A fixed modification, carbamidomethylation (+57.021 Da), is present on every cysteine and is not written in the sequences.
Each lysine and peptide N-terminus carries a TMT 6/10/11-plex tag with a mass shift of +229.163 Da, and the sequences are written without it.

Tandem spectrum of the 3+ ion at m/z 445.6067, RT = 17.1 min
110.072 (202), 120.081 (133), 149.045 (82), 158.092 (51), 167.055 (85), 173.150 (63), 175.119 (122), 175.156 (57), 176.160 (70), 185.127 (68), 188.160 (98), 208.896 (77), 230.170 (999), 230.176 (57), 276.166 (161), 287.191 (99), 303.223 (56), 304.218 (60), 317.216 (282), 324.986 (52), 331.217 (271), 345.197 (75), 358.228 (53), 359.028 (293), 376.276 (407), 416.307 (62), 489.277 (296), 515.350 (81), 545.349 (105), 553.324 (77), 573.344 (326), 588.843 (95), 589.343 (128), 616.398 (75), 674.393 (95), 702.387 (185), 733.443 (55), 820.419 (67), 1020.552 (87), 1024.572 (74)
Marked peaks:
whole tag 230.170
a_1 303.223
y_3++ 317.216
b_1 331.217
y_1 376.276
a_2 416.307
y_2-NH3 515.350
a_3 545.349
b_3 573.344
y_3-NH3 616.398
a_4 674.393
b_4 702.387
Proposed sequence: TLEETRK (prob. 0.90)
Elemental formula: C52[13C]8H105N13[15N]2O18; Calculated monoisotopic mass: 1333.7971 Da; Intensity explained: 51%; Backbone bonds with an ion: 4 of 6; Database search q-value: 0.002; Protein match: TATA element modulatory factor (TMF1, P82094); Position in protein: 880-886; Species: Homo sapiens; Order taken from the database: L2-E3, T5-R6

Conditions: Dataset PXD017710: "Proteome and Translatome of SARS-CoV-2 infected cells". The sample is from Homo sapiens. Experimental condition: run type: fraction series; material: cells; fraction: 3. The digest was prepared with trypsin. Fragmentation was carried out by HCD, with Q Exactive HF as the instrument.